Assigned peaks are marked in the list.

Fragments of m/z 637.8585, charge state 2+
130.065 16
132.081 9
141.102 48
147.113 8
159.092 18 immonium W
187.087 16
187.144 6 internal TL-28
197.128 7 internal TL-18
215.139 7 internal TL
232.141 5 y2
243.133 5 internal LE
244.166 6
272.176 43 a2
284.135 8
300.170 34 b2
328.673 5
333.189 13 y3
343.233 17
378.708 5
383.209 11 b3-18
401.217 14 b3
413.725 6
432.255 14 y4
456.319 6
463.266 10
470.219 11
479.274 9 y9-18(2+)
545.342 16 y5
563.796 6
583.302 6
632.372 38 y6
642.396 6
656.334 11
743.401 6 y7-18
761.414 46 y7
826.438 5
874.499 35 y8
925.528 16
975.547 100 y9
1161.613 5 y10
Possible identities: {"LWTLESLVTGR": "99%"}
Modified residues: none | Formula: C58H95N15O17 | Calculated mass: 1273.7030 Da | Precursor mass error: -0.5 ppm | Source protein: Aldehyde dehydrogenase family 16 member A1 (ALDH16A1, Q8IZ83) | Position in protein: 119-129 | Taxon: Homo sapiens | Neutral mass: 1273.702 Da

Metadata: Sampled organism(s): Homo sapiens. Sample details: run type: fraction series; strain: Hep3B; material: cells; health: hepatocellular carcinoma; method: Q Exactive, data-dependent LC-MS/MS; fraction: fraction 20. Fragmentation was done with HCD.